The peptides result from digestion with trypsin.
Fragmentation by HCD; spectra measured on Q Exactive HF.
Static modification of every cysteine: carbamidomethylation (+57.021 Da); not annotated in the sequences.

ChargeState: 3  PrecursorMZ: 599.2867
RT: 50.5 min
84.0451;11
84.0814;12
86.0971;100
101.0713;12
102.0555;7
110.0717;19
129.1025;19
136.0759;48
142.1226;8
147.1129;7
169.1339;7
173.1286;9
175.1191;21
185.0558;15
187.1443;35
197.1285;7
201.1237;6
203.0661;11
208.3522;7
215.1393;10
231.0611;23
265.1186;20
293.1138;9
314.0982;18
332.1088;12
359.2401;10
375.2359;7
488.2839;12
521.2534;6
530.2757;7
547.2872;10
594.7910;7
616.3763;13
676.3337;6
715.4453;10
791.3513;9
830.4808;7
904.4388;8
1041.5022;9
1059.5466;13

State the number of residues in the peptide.
Residues: 15.

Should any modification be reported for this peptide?
No modifications to list.

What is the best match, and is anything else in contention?
DDTIYENDDVKEAIR [0.99]

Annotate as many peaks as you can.
mz,ion
84.05,Imm-E-H2O
84.08,Imm-K-NH3
86.10,Imm-L/I
102.06,Imm-E
136.08,Imm-Y
175.12,y1
187.14,TI-CO internal
197.13,TI-H2O internal
203.07,a2
215.14,TI internal
231.06,b2
265.12,YE-CO internal
293.11,YE internal
314.10,b3-H2O
332.11,b3
359.24,y3
488.28,y4
530.28,y9 2+
594.79,y10 2+
616.38,y5
676.33,y11 2+
715.45,y6
830.48,y7
1059.55,y9
Likely co-fragmented peptide: LSGAQADLHIEDGDSIR [z=3] - b2 201.12, y3 375.24, y5 547.29, y7 791.35, y8 904.44, y9 1041.50